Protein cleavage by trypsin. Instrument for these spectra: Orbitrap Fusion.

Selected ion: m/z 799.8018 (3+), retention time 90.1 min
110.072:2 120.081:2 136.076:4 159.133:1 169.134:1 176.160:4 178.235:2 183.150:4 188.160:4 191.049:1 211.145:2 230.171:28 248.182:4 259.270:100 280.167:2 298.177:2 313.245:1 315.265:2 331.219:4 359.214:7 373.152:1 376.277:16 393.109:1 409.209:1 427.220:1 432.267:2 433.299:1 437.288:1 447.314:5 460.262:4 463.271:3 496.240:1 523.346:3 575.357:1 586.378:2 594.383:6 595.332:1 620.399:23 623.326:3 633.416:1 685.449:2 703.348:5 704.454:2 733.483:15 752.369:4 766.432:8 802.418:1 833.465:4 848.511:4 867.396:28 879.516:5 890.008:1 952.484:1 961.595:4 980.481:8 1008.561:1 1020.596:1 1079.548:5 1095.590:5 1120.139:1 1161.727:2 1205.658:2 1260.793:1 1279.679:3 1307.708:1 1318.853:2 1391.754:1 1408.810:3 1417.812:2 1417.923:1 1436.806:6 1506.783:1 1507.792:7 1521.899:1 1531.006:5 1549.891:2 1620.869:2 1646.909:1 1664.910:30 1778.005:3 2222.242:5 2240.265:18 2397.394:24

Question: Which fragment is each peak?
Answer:
| m/z | ion |
|---|---|
| 1664.91 | b10 |
| 230.17 | whole tag |
| 867.40 | b5 |
| 2397.39 | precursor |
| 620.40 | y3 |
| 376.28 | y1 |
| 733.48 | y4 |
| 980.48 | b6 |
| 359.21 | b1 |
| 1436.81 | b8 |
| 1079.55 | b7 |
| 1531.01 | y9 |
| 848.51 | y5 |
| 331.22 | a1 |
| 183.15 | internal LP-CO |
| 752.37 | b4 |
| 460.26 | b2 |
| 136.08 | imm(Y) |
| 961.60 | y6 |
| 623.33 | b3 |
| 1408.81 | a8 |
| 523.35 | y2 |
| 1778.01 | b11 |
| 1549.89 | b9 |
| 120.08 | imm(F) |
| 1318.85 | y7 |
| 586.38 | internal K(tmt)LD |
| 685.45 | internal DIVK(tmt) |
| 211.15 | internal LP |
| 432.27 | a2 |
| 1417.92 | y8 |
| 1646.91 | b10-H2O |
| 952.48 | a6 |
| 1521.90 | a9 |
| 595.33 | a3 |

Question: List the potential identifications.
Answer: (tmt)-ETYEDIVK(tmt)LDLPFK(tmt), probability 0.99

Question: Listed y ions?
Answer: y1, y2, y3, y4, y5, y6, y7, y8 and y9.

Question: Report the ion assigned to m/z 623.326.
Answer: Peak at m/z 623.326, assigned b3: the first 3 residues (ETY), charge 1+.